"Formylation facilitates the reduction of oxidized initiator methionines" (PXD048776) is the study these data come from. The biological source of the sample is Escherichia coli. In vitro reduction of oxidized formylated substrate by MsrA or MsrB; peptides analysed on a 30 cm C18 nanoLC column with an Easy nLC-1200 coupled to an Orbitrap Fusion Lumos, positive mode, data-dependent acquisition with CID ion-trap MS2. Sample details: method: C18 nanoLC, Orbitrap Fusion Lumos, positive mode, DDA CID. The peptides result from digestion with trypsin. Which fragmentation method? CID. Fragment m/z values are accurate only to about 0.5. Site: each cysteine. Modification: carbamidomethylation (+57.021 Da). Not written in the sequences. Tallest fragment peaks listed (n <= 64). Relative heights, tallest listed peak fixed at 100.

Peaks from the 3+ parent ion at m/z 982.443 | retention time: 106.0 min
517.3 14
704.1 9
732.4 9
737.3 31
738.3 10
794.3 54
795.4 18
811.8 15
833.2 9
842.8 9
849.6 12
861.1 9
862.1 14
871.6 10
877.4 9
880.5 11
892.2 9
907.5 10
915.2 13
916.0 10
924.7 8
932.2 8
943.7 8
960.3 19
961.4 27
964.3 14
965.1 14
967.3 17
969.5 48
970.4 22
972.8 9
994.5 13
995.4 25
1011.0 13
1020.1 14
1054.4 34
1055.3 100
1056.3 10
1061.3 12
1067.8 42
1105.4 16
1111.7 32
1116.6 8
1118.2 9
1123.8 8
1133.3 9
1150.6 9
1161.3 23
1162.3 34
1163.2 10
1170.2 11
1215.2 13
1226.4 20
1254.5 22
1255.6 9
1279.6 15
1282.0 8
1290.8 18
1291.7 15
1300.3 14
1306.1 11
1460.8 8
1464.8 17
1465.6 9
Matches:
1. TPEYDELFSGDPIWATESIGGM[Dioxidation]GLDGR (40%)
Peak annotations: 517.3 y5 | 737.3 y7 | 738.3 y7 M+1 | 794.3 y8 | 795.4 y8 M+1 | 907.5 y9 | 994.5 y10 | 995.4 b8 | 1011.0 b18-18^2 | 1020.1 b18^2 | 1067.8 b19-18^2 | 1215.2 b22^2 | 1254.5 b11 | 1255.6 b11 M+1 | 1300.3 b24^2